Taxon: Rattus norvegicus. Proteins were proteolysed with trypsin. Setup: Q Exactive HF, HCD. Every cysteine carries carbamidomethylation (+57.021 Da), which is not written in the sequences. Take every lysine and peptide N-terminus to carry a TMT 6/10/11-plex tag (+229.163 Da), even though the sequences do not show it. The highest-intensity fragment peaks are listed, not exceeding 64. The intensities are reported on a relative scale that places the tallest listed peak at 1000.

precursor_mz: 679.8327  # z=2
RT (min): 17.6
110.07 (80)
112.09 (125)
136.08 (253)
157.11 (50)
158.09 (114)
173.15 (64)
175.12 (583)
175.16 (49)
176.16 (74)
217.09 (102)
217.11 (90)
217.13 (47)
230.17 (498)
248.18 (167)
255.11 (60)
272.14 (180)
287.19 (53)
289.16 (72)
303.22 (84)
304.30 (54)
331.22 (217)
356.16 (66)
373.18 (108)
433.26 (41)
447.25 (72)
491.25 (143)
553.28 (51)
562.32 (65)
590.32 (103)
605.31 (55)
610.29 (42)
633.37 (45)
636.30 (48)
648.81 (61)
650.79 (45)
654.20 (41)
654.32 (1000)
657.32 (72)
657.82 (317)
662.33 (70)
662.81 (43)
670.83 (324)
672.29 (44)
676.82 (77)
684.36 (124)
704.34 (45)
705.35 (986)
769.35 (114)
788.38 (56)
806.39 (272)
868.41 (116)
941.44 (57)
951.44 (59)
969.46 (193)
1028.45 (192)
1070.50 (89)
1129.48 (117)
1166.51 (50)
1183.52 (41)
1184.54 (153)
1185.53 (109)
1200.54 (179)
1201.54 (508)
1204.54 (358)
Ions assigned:
175.12 y1
289.16 y2
553.28 y4
654.32 y5
769.35 y6
868.41 y7
1028.45 y8
331.22 b1
491.25 b2
590.32 b3
705.35 b4
806.39 b5
969.46 b6
1070.50 b7
1184.54 b8
157.11 y1-H2O
158.09 y1-NH3
272.14 y2-NH3
373.18 y3-NH3
636.30 y5-H2O
788.38 b5-H2O
951.44 b6-H2O
1166.51 b8-H2O
303.22 a1
562.32 a3
670.83 parent-H2O(2+)
112.09 imm R-NH3
136.08 imm Y
230.17 tag ion
Peptide: TCVDTYTNR
P(correct): 99%
Modified residues: only the fixed ones | Molecular formula: C53[13C]4H92N15[15N]O20S | Calculated mass: 1357.6499 Da | Mass error: +0.7 ppm | Intensity explained: 64% | Bond coverage: 8 of 8 | From protein: Dual E2 ubiquitin-conjugating enzyme/E3 ubiquitin-protein ligase BIRC6 (Birc6, A0A0G2JZ53) | Order taken from the database: none